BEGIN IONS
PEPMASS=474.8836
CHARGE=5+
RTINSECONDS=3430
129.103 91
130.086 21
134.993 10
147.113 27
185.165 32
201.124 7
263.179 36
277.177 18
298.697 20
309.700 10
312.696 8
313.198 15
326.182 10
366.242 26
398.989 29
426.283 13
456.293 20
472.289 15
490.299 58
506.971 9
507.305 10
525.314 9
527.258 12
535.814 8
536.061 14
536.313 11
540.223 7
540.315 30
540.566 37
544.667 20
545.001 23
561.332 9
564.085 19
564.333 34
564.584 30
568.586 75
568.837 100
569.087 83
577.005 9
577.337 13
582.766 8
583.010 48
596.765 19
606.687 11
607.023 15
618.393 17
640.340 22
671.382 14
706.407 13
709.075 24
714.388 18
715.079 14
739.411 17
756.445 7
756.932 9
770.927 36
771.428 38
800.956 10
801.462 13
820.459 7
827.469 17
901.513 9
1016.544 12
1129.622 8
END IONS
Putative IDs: {"VIRSPADLIRFIEELKGGTKK": "almost certain"}
Modifications: none
Molecular formula: C107H184N30O30
Error: +0.9 ppm
Cleavages seen: 9 of 20
Protein match: Protein OS-9 (OS9, Q13438)
Taxon: Homo sapiens
Neutral mass: 2369.382 Da
Order not shown by the fragments: V1-S4, I9-E14, G17-K20
Matched peaks:
129.10  y1-H2O
490.30  y5
583.01  y15(3+)
185.17  a2
147.11  y1
366.24  y7(2+)
545.00  y14(3+) M+1
130.09  y1-NH3
544.67  y14(3+)
456.29  b4
277.18  b5(2+)
739.41  b7
618.39  y6
472.29  y5-H2O
607.02  y16(3+) M+1
606.69  y16(3+)
309.70  y6(2+)
507.31  y13(3+) M+1
506.97  y13(3+)
312.70  b6(2+)
820.46  b14(2+)

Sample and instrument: Sample species: Homo sapiens. The proteins were cleaved with trypsin. Spectra were acquired by HCD fragmentation.